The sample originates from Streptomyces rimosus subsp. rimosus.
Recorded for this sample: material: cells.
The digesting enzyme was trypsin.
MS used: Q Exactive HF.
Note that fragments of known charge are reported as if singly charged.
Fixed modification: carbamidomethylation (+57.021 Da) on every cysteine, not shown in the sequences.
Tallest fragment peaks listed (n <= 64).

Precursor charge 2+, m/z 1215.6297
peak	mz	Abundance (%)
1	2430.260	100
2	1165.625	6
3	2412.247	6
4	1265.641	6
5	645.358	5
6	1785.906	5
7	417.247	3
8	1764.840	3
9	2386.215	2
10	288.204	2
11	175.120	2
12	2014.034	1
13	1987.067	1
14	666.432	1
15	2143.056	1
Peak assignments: 175.120: y1+, 288.204: y2+, 417.247: y3+, 645.358: y5+, 1265.641: y11+, 1764.840: y16+, 666.432: b6+, 1165.625: b11+, 1785.906: b17+, 2014.034: b19+, 2143.056: b20+, 2430.260: precursor+
Possible sequences:
* VPVTLRPSAEDGTYALDLDELR, probability 90%
PTMs: none | Calculated mass: 2429.2438 Da | Bonds covered: 6 of 21 | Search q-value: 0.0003 | Organism: Streptomyces rimosus | Measured neutral mass: 2429.245 Da